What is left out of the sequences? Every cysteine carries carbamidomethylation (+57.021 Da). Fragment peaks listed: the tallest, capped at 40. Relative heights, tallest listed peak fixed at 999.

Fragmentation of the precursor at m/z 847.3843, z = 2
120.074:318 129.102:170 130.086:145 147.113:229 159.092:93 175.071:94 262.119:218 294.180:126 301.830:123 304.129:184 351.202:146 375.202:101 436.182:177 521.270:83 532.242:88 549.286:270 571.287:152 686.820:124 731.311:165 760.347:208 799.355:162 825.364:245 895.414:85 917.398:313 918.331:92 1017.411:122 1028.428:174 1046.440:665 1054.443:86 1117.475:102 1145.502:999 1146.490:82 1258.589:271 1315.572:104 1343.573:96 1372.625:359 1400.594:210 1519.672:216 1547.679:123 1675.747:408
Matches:
* SSFNLVEWCPTGFK + a sodium ion in place of a proton (+21.982 Da) (site open)	0.90
From protein: Tubulin alpha chain (SMACR_04628, A0A8S9A4Y9) | Residues: 340-353 | Organism: Sordaria macrospora
Fragment annotation:
120.074 318 unassigned
129.102 170 y1-18
130.086 145 y1-17
147.113 229 y1
159.092 93 imm(W)
175.071 94 b2
262.119 218 int FN
294.180 126 y2
301.830 123 unassigned
304.129 184 b3-18
351.202 146 y3
375.202 101 int FNL
436.182 177 b4
521.270 83 unassigned
532.242 88 b5-17
549.286 270 unassigned
571.287 152 unassigned
686.820 124 y11^2+
731.311 165 unassigned
760.347 208 y12^2+
799.355 162 b7
825.364 245 unassigned
895.414 85 y7
917.398 313 unassigned
918.331 92 unassigned
1017.411 122 unassigned
1028.428 174 y8-18
1046.440 665 y8
1054.443 86 unassigned
1117.475 102 unassigned
1145.502 999 y9
1146.490 82 unassigned
1258.589 271 y10
1315.572 104 a11
1343.573 96 b11
1372.625 359 y11
1400.594 210 b12
1519.672 216 a13
1547.679 123 b13
1675.747 408 unassigned

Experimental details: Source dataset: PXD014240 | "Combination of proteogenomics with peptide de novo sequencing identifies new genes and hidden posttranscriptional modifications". Species: Sordaria macrospora. Digestion protease: trypsin.